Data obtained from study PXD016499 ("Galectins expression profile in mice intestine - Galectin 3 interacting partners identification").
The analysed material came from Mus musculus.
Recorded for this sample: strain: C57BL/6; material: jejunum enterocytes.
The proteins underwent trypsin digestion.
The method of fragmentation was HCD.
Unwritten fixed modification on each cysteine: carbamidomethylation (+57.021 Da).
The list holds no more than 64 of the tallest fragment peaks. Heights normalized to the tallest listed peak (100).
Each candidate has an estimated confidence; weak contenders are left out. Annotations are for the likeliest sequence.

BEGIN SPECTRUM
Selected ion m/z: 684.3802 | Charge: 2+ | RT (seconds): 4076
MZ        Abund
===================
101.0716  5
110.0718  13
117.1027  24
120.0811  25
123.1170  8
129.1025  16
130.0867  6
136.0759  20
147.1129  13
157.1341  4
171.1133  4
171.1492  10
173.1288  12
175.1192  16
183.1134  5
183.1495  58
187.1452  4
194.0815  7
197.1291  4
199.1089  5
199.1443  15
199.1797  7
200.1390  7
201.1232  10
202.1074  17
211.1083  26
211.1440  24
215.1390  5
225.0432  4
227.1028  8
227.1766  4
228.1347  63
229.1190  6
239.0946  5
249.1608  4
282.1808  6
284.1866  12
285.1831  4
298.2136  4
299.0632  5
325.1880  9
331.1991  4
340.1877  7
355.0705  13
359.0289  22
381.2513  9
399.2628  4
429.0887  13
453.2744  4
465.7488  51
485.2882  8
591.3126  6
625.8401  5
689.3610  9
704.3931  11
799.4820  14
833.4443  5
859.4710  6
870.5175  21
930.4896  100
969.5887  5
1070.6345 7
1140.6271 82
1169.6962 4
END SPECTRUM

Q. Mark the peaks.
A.
y1 175.12
y5 591.31
y6 704.39
y7 833.44
y8 930.49
y8(2+) 465.75
y10 1140.63
b2 228.13
b3 325.19
y11-H2O(2+) 625.84
b2-NH3 211.11
a2 200.14
internal-LS-CO 173.13
internal-LS-H2O 183.11
internal-PI-CO 183.15
internal-PE-CO 199.11
internal-LS 201.12
internal-PI 211.14
internal-PE 227.10
internal-IPE 340.19
internal-IPEL 453.27
immonium Q 101.07

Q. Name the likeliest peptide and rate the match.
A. VQPIPELSELSR
Reliability: near certain
Likely also present: VVVTVAGQVVGLAR (2+), giving b2 199.14, b3 298.21, b4 399.26, y8 799.48, y9 870.52, y10 969.59, y11 1070.63, y12 1169.70